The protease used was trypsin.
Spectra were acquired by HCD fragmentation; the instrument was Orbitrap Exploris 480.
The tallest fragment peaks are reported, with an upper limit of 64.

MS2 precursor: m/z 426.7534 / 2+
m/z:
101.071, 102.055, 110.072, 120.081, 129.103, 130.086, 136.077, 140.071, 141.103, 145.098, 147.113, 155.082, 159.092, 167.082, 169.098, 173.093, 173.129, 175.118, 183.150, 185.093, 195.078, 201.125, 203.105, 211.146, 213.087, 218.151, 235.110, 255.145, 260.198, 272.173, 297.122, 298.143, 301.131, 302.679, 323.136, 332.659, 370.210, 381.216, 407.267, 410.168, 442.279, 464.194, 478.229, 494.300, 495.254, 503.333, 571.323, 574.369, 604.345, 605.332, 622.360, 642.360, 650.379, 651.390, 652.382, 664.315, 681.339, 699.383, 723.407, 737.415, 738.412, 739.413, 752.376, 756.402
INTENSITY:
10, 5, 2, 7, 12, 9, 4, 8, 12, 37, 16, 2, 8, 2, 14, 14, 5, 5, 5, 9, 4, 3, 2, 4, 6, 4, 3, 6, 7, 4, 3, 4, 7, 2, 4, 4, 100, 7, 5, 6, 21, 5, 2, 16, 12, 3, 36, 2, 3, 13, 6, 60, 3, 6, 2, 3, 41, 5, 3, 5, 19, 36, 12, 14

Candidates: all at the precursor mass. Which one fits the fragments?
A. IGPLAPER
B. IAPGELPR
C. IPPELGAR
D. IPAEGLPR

Best fit: D
Matched b and y ion counts: 3 for A, 5 for B, 5 for C and 8 for D.

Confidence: confident, 99%
Annotation:
immonium E	102.055
y1	175.118
a2	183.150
b2	211.146
y2-17	255.145
y2	272.173
PAE internal	298.143
y7^2	370.210
y4	442.279
y5	571.323
y6	642.360
y7	739.413